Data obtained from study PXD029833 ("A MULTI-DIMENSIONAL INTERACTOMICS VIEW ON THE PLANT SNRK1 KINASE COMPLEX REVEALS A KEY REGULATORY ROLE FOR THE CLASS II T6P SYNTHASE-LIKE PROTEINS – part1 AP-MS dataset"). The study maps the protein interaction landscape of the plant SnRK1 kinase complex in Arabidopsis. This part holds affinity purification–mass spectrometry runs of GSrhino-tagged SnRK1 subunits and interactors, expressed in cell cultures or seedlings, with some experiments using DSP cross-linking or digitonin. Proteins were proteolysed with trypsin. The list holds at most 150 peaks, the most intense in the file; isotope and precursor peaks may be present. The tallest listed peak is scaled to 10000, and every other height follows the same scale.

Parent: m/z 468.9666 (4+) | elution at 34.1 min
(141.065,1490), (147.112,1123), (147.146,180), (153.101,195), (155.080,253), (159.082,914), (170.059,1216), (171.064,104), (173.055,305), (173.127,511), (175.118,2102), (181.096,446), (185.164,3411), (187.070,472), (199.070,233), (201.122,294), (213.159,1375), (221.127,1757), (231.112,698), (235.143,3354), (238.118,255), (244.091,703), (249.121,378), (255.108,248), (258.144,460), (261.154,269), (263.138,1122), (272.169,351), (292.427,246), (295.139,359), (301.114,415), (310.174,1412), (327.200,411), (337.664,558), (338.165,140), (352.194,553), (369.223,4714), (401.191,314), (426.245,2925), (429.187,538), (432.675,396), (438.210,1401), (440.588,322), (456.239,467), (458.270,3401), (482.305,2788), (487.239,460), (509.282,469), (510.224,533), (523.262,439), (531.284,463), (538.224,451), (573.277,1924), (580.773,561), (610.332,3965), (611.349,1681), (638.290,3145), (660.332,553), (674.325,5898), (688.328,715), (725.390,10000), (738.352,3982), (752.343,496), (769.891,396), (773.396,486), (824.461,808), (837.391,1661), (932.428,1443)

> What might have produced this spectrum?
ADGGPTVDDLGHHAGYYK (prob. 99%)

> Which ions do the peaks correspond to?
147.112 (y1), 310.174 (y2), 738.352 (y6), 438.210 (y7++), 932.428 (y8), 523.262 (y9++), 580.773 (y10++), 638.290 (y11++), 187.070 (b2), 244.091 (b3), 301.114 (b4)

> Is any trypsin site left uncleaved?
No, none.

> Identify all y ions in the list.
y1, y2, y6, y7, y8, y9, y10 and y11.